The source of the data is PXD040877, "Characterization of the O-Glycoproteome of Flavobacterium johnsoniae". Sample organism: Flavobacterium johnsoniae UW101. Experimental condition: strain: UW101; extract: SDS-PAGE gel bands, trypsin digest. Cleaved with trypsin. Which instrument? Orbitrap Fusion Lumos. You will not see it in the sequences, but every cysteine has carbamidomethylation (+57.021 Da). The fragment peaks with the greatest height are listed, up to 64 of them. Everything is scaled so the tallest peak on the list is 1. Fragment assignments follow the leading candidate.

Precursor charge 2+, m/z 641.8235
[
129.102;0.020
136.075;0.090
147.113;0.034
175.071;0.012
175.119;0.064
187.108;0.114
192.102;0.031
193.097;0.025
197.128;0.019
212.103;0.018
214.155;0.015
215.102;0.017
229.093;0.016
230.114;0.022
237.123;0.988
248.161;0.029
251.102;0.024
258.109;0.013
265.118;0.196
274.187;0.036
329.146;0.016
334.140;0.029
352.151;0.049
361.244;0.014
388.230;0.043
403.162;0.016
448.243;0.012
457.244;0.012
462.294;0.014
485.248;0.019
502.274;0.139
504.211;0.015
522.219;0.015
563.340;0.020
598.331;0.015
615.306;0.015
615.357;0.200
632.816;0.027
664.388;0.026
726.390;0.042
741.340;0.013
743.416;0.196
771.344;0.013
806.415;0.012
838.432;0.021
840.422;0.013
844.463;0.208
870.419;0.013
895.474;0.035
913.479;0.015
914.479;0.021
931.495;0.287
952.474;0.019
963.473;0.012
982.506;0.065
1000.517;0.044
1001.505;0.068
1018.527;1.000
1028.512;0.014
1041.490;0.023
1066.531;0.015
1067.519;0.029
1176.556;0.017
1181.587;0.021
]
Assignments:
* 175.119 = y1 +R
* 274.187 = y2 +V
* 388.230 = y3 +N
* 502.274 = y4 +N
* 615.357 = y5 +L
* 743.416 = y6 +Q
* 844.463 = y7 +T
* 931.495 = y8 +S
* 1018.527 = y9 +S
* 1181.587 = y10 +Y
* 265.118 = b2 +TY
* 352.151 = b3 +S
* 485.248 = y4-NH3
* 598.331 = y5-NH3
* 726.390 = y6-NH3
* 913.479 = y8-H2O
* 457.244 = y8-H2O(2+)
* 1000.517 = y9-H2O
* 1001.505 = y9-NH3
* 334.140 = b3-H2O
* 522.219 = b5-H2O
* 237.123 = a2
* 632.816 = precursor-H2O(2+)
* 175.071 = SS internal
* 212.103 = TQ-H2O internal
* 229.093 = NN internal
* 230.114 = TQ internal
* 251.102 = YS internal
* 136.075 = imm(Y)
Putative peptide: TYSSTQLNNVR (confident, 99%)
Mods: none
Explained intensity: 83%
Backbone bonds with an ion: 10 of 10
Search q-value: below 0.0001
Protein's organism: Flavobacterium johnsoniae
Observed mass: 1281.632 Da
Order not fixed by the main ion series: none